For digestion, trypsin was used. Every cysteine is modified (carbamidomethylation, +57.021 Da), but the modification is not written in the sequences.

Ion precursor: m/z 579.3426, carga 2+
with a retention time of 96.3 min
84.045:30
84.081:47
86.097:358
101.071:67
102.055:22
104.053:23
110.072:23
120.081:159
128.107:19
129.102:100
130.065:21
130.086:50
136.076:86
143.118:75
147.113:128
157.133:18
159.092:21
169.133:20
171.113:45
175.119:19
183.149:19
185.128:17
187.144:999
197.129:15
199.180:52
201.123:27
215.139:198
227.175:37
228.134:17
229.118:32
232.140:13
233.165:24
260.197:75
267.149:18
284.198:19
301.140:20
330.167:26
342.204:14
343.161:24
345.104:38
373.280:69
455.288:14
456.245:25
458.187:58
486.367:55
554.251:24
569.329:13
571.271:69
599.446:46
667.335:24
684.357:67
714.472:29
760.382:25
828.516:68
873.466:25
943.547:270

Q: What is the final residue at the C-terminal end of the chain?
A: K, that is, lysine.

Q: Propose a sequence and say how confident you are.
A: TLDNDILLIK (firm)

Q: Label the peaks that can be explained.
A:
- y(1), 147.113
- y(2), 260.197
- y(3), 373.280
- y(4), 486.367
- y(5), 599.446
- y(6), 714.472
- y(7), 828.516
- y(8), 943.547
- b(2), 215.139
- b(3), 330.167
- y(1)-18, 129.102
- y(1)-17, 130.086
- b(2)-18, 197.129
- a(2), 187.144
- internal-IL-28, 199.180
- internal-LD-28, 201.123
- internal-IL, 227.175
- internal-LD, 229.118
- internal-DIL, 342.204
- internal-LDN, 343.161
- internal-DND, 345.104
- internal-DILL, 455.288
- internal-NDIL, 456.245
- internal-LDND, 458.187
- Imm-K-17, 84.081
- Imm-L/I, 86.097

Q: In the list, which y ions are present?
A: y1, y2, y3, y4, y5, y6, y7 and y8.

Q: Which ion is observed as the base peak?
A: m/z 187.144 corresponds to a(2), i.e. the first 2 residues (TL), charge 1+, minus CO.

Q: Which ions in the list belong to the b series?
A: b2 and b3.

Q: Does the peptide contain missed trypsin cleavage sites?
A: No, none.